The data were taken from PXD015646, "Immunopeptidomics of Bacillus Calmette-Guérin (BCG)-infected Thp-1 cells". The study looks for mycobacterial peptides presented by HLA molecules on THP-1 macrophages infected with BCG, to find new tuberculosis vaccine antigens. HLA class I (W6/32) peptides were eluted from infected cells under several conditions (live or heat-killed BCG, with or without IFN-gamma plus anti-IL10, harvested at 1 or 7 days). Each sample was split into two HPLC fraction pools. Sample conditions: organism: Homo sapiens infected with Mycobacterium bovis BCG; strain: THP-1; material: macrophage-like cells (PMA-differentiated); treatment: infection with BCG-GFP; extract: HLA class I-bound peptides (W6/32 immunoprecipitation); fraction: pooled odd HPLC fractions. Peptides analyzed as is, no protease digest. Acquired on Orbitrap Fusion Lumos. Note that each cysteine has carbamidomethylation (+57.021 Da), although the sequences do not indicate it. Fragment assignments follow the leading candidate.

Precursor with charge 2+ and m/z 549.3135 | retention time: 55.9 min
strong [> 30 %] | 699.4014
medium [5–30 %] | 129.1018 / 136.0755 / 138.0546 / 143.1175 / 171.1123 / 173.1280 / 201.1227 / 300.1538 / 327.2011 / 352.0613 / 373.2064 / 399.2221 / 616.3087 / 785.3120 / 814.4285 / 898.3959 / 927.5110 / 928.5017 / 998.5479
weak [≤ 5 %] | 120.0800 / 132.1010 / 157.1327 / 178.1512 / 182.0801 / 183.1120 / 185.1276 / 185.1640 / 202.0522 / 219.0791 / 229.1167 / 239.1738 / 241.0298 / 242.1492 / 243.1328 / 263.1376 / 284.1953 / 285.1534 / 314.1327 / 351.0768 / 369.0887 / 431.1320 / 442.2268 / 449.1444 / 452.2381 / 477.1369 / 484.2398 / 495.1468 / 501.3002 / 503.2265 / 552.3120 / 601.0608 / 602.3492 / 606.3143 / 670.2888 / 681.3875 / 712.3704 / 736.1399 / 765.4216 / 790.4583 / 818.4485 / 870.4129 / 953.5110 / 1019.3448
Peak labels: 132.1010 is y1; 143.1175 is a2; 157.1327 is AL-CO internal; 171.1123 is b2; 185.1276 is AL internal; 201.1227 is y2-H2O; 229.1167 is LD internal; 242.1492 is y5-H2O 2+; 284.1953 is b3; 300.1538 is ALD internal; 314.1327 is DPT internal; 327.2011 is PTK internal; 373.2064 is y4; 399.2221 is b4; 442.2268 is DPTK internal; 501.3002 is y5; 602.3492 is y6; 681.3875 is y7-H2O; 699.4014 is y7; 814.4285 is y8; 927.5110 is y9; 998.5479 is y10
Putative peptide: VALDPTKPGSL 0.99
Modifications: none; Elemental formula: C49H84N12O16; Calculated monoisotopic mass: 1096.6128 Da; Precursor error: -0.3 ppm; Matched intensity: 65%; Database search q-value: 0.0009; Residues the ladder does not order: P8-S10